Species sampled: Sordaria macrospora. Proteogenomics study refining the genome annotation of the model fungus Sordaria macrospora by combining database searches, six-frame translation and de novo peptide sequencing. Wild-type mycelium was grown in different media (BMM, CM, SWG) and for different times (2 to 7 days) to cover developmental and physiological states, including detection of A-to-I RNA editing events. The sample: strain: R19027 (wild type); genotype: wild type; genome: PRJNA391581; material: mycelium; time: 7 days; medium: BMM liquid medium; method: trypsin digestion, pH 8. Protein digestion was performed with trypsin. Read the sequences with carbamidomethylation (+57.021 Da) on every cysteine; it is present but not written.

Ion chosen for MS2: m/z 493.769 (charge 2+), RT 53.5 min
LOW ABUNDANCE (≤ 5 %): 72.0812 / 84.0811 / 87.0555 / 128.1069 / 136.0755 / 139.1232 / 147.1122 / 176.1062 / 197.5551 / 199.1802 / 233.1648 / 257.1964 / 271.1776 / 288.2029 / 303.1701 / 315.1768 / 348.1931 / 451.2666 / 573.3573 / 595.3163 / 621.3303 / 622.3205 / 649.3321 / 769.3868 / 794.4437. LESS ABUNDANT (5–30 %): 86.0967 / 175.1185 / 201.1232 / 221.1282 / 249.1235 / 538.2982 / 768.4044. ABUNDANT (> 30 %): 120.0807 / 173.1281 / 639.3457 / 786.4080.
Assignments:
- 175.12: y(1) +R
- 288.20: y(2) +L
- 451.27: y(3) +Y
- 538.30: y(4) +S
- 639.35: y(5) +T
- 786.41: y(6) +F
- 201.12: b(2) +SL
- 348.19: b(3) +F
- 271.18: y(2)-17
- 621.33: y(5)-18
- 622.32: y(5)-17
- 768.40: y(6)-18
- 769.39: y(6)-17
- 173.13: a(2)
- 221.13: internal FT-28
- 249.12: internal FT
- 86.10: imm L/I
- 120.08: imm F
- 136.08: imm Y
Rank 1: SLFTSYLR (near certain)
Matched intensity: 90%
Cleavages seen: 6 of 7
Source protein: t-SNARE affecting a late Golgi compartment protein 1 (SMACR_07542, A0A8S9A1H9)
Residues: 26-33